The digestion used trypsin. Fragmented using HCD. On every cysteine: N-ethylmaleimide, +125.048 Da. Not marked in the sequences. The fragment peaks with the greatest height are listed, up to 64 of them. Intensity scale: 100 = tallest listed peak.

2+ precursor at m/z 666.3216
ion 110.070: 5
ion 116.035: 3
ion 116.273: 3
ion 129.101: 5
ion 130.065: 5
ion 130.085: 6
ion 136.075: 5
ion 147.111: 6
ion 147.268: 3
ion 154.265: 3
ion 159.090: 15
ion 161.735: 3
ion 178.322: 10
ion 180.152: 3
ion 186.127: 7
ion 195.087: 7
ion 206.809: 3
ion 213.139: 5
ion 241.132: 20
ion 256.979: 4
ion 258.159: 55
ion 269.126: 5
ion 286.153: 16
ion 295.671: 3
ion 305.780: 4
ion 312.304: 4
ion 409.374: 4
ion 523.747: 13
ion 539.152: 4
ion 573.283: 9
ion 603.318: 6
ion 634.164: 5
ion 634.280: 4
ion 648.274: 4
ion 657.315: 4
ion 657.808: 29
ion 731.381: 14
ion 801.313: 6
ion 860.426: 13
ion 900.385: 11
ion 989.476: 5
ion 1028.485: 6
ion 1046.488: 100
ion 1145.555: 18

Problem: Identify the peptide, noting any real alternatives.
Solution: WVGEEGAGHYVK
Confidence in the match: high

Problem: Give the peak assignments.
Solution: 147.111 [y1]; 603.318 [y5]; 731.381 [y7]; 860.426 [y8]; 989.476 [y9]; 1046.488 [y10]; 523.747 [y10 2+]; 1145.555 [y11]; 573.283 [y11 2+]; 286.153 [b2]; 129.101 [y1-H2O]; 130.085 [y1-NH3]; 1028.485 [y10-H2O]; 258.159 [a2]; 657.315 [parent-H2O 2+]; 657.808 [parent-NH3 2+]; 195.087 [int(GH)]; 110.070 [imm. H]; 136.075 [imm. Y]; 159.090 [imm. W]

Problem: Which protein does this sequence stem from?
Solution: 6-phosphogluconate dehydrogenase, decarboxylating (AAT19DRAFT_15167, A0A2T0A6H7, Rhodotorula toruloides), residues 174 to 185; number of other genes with the same peptide: 3.